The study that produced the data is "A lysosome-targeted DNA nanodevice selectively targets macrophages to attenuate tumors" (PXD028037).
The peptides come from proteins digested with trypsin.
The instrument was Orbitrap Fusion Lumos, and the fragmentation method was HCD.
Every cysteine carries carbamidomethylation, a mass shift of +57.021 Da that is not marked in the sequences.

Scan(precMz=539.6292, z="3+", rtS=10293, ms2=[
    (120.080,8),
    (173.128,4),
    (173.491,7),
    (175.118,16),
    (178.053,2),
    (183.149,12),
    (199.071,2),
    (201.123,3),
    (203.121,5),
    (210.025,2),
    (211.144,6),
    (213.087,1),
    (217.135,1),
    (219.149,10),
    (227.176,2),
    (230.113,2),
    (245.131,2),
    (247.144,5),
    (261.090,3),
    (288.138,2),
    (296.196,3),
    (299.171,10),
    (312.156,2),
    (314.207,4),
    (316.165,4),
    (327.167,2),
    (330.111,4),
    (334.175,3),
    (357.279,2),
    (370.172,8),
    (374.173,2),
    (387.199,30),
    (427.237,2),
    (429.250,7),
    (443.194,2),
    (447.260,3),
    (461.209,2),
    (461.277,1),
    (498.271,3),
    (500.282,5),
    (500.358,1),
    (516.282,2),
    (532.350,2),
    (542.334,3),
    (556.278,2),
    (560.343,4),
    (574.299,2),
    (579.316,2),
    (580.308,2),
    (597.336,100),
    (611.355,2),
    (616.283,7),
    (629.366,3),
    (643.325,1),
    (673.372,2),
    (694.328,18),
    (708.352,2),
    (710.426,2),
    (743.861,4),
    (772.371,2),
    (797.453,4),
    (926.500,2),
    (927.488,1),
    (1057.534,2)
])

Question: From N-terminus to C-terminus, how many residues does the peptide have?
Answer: It has 14 residues.

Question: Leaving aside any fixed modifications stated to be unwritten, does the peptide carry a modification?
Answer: None to report.

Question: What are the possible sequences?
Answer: FVSILMESIPLPDR
Assignment confidence: 99%

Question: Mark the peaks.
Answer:
immonium F: 120.080
int. SI-CO: 173.128
y1: 175.118
int. IP-CO: 183.149
int. SI: 201.123
int. IP: 211.144
int. PD: 213.087
int. LM-CO: 217.135
a2: 219.149
int. IL: 227.176
int. LM: 245.131
b2: 247.144
int. ME: 261.090
int. SIL-H2O: 296.196
y5++: 299.171
int. SIL: 314.207
b3-H2O: 316.165
b3: 334.175
y3-NH3: 370.172
int. LME: 374.173
y3: 387.199
b4-H2O: 429.250
b4: 447.260
int. LMES: 461.209
y4: 500.282
a5: 532.350
b5-H2O: 542.334
b5: 560.343
y5-NH3: 580.308
y5: 597.336
b6-H2O: 673.372
y6: 710.426
y7: 797.453
y8: 926.500
y9: 1057.534

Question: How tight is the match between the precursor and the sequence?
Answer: Using the theoretical m/z of 539.6287, one obtains an error of +0.9 ppm.

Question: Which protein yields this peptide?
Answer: Purine nucleoside phosphorylase (Pnp, P23492), residues 274 to 287.